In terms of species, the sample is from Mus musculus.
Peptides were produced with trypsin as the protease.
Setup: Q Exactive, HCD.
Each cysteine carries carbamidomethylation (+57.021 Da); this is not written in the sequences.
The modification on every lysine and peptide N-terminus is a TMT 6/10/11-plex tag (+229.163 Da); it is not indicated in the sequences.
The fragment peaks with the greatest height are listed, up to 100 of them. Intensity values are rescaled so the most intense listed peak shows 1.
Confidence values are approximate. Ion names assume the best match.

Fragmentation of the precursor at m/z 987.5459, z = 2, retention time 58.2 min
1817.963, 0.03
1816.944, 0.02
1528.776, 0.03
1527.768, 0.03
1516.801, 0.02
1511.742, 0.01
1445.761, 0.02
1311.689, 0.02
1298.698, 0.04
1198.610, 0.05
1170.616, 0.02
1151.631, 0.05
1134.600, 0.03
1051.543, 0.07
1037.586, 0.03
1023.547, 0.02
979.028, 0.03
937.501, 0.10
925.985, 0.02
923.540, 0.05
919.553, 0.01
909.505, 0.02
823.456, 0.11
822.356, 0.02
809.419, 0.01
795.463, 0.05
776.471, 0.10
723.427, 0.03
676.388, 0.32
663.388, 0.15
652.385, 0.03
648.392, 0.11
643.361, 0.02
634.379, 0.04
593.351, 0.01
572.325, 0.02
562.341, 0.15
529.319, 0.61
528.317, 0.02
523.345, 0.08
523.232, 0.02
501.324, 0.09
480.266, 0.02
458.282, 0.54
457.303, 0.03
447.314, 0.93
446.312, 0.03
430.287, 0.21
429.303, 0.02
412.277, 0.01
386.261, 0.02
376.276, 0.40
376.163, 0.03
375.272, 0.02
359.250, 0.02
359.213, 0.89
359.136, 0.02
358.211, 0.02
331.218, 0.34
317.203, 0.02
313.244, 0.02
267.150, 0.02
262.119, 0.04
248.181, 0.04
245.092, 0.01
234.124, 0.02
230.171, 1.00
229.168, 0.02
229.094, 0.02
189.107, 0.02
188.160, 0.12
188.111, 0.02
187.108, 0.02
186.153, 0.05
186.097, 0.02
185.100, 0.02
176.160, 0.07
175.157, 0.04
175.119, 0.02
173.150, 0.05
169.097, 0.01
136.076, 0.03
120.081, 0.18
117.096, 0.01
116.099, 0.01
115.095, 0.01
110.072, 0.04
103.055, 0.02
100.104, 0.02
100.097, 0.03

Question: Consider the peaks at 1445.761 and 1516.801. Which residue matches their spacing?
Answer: Observed 71.040, residue mass 71.037, matched to alanine (A).

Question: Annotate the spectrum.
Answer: 376.276 -> y1 +K; 447.314 -> y2 +A; 562.341 -> y3 +D; 663.388 -> y4 +T; 776.471 -> y5 +L; 923.540 -> y6 +F; 1037.586 -> y7 +N; 1151.631 -> y8 +N; 1298.698 -> y9 +F; 1445.761 -> y10 +F; 1516.801 -> y11 +A; 359.213 -> b1 +E; 458.282 -> b2 +V; 529.319 -> b3 +A; 676.388 -> b4 +F; 823.456 -> b5 +F; 937.501 -> b6 +N; 1051.543 -> b7 +N; 1198.610 -> b8 +F; 1311.689 -> b9 +L; 1527.768 -> b11 +TD; 359.250 -> y1-NH3; 429.303 -> y2-H2O; 1134.600 -> y8-NH3; 331.218 -> a1; 430.287 -> a2; 501.324 -> a3; 648.392 -> a4; 795.463 -> a5; 909.505 -> a6; 1023.547 -> a7; 1170.616 -> a8; 979.028 -> prec-NH3²⁺; 229.094 -> NN internal; 234.124 -> FN-CO internal; 262.119 -> FN internal; 376.163 -> FNN internal; 523.232 -> FFNN internal; 120.081 -> immonium F; 230.171 -> tag ion; 1528.776 -> b11+i

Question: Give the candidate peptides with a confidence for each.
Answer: EVAFFNNFLTDAK, 99%

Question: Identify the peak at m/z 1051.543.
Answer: The annotation at m/z 1051.543 is b7, which stands for the first 7 residues (EVAFFNN), charge 1+.

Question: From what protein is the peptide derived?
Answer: Serrate RNA effector molecule homolog (Srrt, Q99MR6), residues 745 to 757.